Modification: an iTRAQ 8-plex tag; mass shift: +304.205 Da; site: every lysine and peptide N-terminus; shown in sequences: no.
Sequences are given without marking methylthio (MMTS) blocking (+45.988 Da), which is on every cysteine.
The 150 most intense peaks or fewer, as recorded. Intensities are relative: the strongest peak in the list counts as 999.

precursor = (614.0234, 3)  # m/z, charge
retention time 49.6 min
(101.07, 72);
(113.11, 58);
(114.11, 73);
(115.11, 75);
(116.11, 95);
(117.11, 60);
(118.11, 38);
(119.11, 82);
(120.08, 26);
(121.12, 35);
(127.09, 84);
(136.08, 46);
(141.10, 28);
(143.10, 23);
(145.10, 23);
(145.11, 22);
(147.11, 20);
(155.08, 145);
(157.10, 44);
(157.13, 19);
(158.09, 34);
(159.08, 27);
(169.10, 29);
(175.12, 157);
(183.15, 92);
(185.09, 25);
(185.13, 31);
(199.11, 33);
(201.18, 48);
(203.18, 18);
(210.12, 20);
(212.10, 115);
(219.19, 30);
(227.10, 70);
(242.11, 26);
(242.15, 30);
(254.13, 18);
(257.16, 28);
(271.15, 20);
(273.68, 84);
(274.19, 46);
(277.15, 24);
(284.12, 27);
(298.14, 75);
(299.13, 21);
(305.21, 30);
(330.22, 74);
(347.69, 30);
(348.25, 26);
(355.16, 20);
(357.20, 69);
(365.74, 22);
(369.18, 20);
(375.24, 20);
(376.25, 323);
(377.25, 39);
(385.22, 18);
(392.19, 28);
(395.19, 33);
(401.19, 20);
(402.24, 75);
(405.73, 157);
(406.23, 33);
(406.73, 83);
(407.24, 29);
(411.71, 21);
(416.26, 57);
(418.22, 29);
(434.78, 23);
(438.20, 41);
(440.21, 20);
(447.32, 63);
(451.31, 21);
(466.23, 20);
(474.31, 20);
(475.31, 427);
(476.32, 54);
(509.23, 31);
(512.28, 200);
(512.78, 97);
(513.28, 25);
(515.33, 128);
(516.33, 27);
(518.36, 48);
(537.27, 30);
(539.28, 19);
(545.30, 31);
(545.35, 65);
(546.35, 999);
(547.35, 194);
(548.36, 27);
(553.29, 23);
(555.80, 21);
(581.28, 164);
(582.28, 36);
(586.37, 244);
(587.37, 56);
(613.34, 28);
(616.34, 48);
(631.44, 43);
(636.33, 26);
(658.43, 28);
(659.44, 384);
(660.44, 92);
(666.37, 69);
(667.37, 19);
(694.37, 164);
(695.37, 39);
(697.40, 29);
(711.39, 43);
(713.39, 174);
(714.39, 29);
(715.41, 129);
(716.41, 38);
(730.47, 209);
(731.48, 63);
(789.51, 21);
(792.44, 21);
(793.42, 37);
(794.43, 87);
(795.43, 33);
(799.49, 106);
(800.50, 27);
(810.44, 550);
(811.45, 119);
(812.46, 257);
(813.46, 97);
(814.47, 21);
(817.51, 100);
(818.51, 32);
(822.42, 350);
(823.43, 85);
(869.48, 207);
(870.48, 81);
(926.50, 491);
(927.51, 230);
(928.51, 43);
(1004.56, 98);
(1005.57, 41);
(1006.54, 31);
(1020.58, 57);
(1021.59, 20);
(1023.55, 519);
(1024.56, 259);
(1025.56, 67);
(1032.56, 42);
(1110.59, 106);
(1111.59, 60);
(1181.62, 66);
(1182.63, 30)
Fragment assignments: 175.12 [y1 +R]; 274.19 [y2 +V]; 402.24 [y3 +Q]; 515.33 [y4 +L]; 586.37 [y5 +A]; 715.41 [y6 +E]; 812.46 [y7 +P]; 869.48 [y8 +G]; 926.50 [y9 +G]; 1023.55 [y10 +P]; 512.28 [y10 2+]; 1110.59 [y11 +S]; 555.80 [y11 2+]; 1181.62 [y12 +A]; 376.25 [b1 +A]; 475.31 [b2 +V]; 546.35 [b3 +A]; 659.44 [b4 +I]; 730.47 [b5 +A]; 817.51 [b6 +S]; 158.09 [y1-NH3]; 257.16 [y2-NH3]; 385.22 [y3-NH3]; 697.40 [y6-H2O]; 799.49 [b6-H2O]; 348.25 [a1]; 447.32 [a2]; 518.36 [a3]; 631.44 [a4]; 789.51 [a6]; 127.09 [int. PG-CO]; 155.08 [int. PG]; 157.10 [int. SP-CO]; 157.13 [int. AI-CO]; 159.08 [int. AS]; 185.09 [int. SP]; 185.13 [int. AI]; 199.11 [int. PE-CO]; 212.10 [int. PGG]; 227.10 [int. PE]; 242.11 [int. SPG]; 242.15 [int. LQ]; 284.12 [int. GPE]; 298.14 [int. PEA]; 299.13 [int. SPGG]; 355.16 [int. GPEA]; 438.20 [int. PGGPE]; 509.23 [int. PGGPEA]; 539.28 [int. PEALQ]; 101.07 [imm Q]; 113.11 [reporter ion]; 114.11 [reporter ion]; 115.11 [reporter ion]; 116.11 [reporter ion]; 117.11 [reporter ion]; 118.11 [reporter ion]; 119.11 [reporter ion]; 121.12 [reporter ion]; 377.25 [b1 iso1]; 476.32 [b2 iso1]; 512.78 [y10 2+ iso1]; 513.28 [y10 2+ iso2]; 516.33 [y4 iso1]; 547.35 [b3 iso1]; 548.36 [b3 iso2]; 587.37 [y5 iso1]; 660.44 [b4 iso1]; 716.41 [y6 iso1]; 731.48 [b5 iso1]; 800.50 [b6-H2O iso1]; 813.46 [y7 iso1]; 814.47 [y7 iso2]; 818.51 [b6 iso1]; 870.48 [y8 iso1]; 927.51 [y9 iso1]; 928.51 [y9 iso2]; 1024.56 [y10 iso1]; 1025.56 [y10 iso2]; 1111.59 [y11 iso1]; 1182.63 [y12 iso1]
Top candidate: AVAIASPGGPEALQVR
P(correct): 0.99
Monoisotopic mass: 1839.0521 Da
Matched intensity: 68%
Precursor neutral mass: 1839.048 Da
Residues whose order the peaks leave open: none

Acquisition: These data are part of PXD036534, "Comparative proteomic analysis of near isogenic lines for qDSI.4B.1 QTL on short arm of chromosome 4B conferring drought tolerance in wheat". The sample originates from Triticum aestivum. The sample: strain: near-isogenic line pair qDSI.4B.1-8; material: flag leaf; time: 7 days after anthesis; fraction: 8. The digest was prepared with trypsin. The instrument was Q Exactive HF.